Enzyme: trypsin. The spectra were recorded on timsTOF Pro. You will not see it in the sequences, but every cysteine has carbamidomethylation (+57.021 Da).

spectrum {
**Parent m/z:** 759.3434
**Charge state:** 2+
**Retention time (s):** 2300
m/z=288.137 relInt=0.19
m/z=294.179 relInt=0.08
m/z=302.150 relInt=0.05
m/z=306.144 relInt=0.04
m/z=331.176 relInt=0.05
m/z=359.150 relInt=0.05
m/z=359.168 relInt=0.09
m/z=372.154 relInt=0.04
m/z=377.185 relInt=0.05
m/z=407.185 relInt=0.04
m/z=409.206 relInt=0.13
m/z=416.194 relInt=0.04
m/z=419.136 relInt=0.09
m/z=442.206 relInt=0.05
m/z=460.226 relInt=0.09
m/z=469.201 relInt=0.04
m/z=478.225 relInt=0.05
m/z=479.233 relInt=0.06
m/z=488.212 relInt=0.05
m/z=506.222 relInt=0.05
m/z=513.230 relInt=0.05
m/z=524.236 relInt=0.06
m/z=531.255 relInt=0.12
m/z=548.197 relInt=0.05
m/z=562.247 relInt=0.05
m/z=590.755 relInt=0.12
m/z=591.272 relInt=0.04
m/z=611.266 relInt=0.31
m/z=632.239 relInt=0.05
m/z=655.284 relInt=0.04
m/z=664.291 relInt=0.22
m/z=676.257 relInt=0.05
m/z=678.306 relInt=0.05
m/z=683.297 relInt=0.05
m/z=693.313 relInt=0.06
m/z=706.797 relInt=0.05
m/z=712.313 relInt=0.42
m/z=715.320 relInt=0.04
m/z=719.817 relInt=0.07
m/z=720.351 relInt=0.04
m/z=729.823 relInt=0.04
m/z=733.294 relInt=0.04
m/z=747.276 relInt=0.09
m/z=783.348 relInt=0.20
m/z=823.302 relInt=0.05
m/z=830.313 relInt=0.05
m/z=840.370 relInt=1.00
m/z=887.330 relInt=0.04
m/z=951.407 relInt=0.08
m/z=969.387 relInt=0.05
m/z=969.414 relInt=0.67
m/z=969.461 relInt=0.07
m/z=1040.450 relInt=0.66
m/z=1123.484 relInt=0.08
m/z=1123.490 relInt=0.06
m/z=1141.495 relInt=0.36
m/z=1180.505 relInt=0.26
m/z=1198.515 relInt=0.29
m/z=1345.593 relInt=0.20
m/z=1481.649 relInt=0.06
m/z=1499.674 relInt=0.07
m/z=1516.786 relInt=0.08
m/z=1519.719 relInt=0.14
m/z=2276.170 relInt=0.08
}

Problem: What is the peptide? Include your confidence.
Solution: ATFGTAEGATSDDFK
Estimated confidence: 99%
Could also be: none found

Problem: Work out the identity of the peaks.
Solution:
y2: 294.179
b3-H2O: 302.150
internal TFG: 306.144
b4-H2O: 359.168
b4: 377.185
y3: 409.206
internal TSDD: 419.136
b5: 478.225
y4-H2O: 506.222
y4: 524.236
b6-H2O: 531.255
y11-H2O++: 562.247
y12-H2O++: 590.755
y5: 611.266
y13-H2O++: 664.291
b7: 678.306
y6: 712.313
y7: 783.348
y8: 840.370
y9-H2O: 951.407
y9: 969.414
y10: 1040.450
y11-H2O: 1123.490
y11: 1141.495
y12-H2O: 1180.505
y12: 1198.515
y13: 1345.593